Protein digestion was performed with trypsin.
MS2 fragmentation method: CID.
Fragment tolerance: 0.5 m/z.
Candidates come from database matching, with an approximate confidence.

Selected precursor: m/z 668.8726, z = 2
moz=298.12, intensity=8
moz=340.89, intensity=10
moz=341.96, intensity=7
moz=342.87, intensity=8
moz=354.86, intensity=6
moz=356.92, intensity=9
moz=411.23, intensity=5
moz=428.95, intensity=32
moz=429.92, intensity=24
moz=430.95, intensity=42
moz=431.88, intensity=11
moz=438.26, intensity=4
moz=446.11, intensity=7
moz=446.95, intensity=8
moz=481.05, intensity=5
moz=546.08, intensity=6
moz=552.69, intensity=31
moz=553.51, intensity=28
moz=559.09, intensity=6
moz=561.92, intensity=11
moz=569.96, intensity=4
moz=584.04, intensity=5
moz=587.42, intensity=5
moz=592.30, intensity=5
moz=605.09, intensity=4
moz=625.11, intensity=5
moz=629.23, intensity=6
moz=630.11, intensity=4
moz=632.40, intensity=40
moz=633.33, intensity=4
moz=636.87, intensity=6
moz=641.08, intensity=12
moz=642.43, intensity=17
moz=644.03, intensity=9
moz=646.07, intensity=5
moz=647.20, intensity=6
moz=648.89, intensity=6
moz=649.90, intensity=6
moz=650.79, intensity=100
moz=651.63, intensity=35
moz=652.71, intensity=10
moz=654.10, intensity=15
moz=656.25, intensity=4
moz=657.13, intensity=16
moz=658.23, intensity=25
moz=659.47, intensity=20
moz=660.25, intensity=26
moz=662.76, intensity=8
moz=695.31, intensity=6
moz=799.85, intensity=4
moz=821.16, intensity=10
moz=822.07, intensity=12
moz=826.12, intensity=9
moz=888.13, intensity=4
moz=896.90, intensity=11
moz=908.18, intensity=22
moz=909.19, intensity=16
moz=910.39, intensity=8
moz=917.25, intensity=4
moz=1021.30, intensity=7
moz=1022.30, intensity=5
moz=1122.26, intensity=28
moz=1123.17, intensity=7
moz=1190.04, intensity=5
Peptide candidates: {"ITTLSDFIDAIK": "95%"}
PTMs: none
Chemical formula: C61H101N13O20
Monoisotopic mass: 1335.7286 Da
Precursor error: +1.5 ppm
Intensity explained: 23%
Precursor neutral mass: 1335.731 Da
Assigned peaks:
moz=298.12, intensity=8, ion=b(3)-H2O+
moz=340.89, intensity=10, ion=?
moz=341.96, intensity=7, ion=?
moz=342.87, intensity=8, ion=?
moz=354.86, intensity=6, ion=?
moz=356.92, intensity=9, ion=?
moz=411.23, intensity=5, ion=?
moz=428.95, intensity=32, ion=b(4)+
moz=429.92, intensity=24, ion=?
moz=430.95, intensity=42, ion=?
moz=431.88, intensity=11, ion=?
moz=438.26, intensity=4, ion=?
moz=446.11, intensity=7, ion=y(4)+
moz=446.95, intensity=8, ion=?
moz=481.05, intensity=5, ion=?
moz=546.08, intensity=6, ion=?
moz=552.69, intensity=31, ion=y(10)-H2O++
moz=553.51, intensity=28, ion=?
moz=559.09, intensity=6, ion=y(5)+
moz=561.92, intensity=11, ion=y(10)++
moz=569.96, intensity=4, ion=?
moz=584.04, intensity=5, ion=?
moz=587.42, intensity=5, ion=?
moz=592.30, intensity=5, ion=?
moz=605.09, intensity=4, ion=?
moz=625.11, intensity=5, ion=?
moz=629.23, intensity=6, ion=?
moz=630.11, intensity=4, ion=?
moz=632.40, intensity=40, ion=?
moz=633.33, intensity=4, ion=?
moz=636.87, intensity=6, ion=?
moz=641.08, intensity=12, ion=?
moz=642.43, intensity=17, ion=?
moz=644.03, intensity=9, ion=?
moz=646.07, intensity=5, ion=?
moz=647.20, intensity=6, ion=?
moz=648.89, intensity=6, ion=?
moz=649.90, intensity=6, ion=?
moz=650.79, intensity=100, ion=?
moz=651.63, intensity=35, ion=?
moz=652.71, intensity=10, ion=?
moz=654.10, intensity=15, ion=?
moz=656.25, intensity=4, ion=?
moz=657.13, intensity=16, ion=?
moz=658.23, intensity=25, ion=?
moz=659.47, intensity=20, ion=?
moz=660.25, intensity=26, ion=?
moz=662.76, intensity=8, ion=?
moz=695.31, intensity=6, ion=?
moz=799.85, intensity=4, ion=?
moz=821.16, intensity=10, ion=y(7)+
moz=822.07, intensity=12, ion=?
moz=826.12, intensity=9, ion=?
moz=888.13, intensity=4, ion=?
moz=896.90, intensity=11, ion=?
moz=908.18, intensity=22, ion=y(8)+
moz=909.19, intensity=16, ion=y(8)+ isotope
moz=910.39, intensity=8, ion=?
moz=917.25, intensity=4, ion=?
moz=1021.30, intensity=7, ion=y(9)+
moz=1022.30, intensity=5, ion=y(9)+ isotope
moz=1122.26, intensity=28, ion=y(10)+
moz=1123.17, intensity=7, ion=y(10)+ isotope
moz=1190.04, intensity=5, ion=?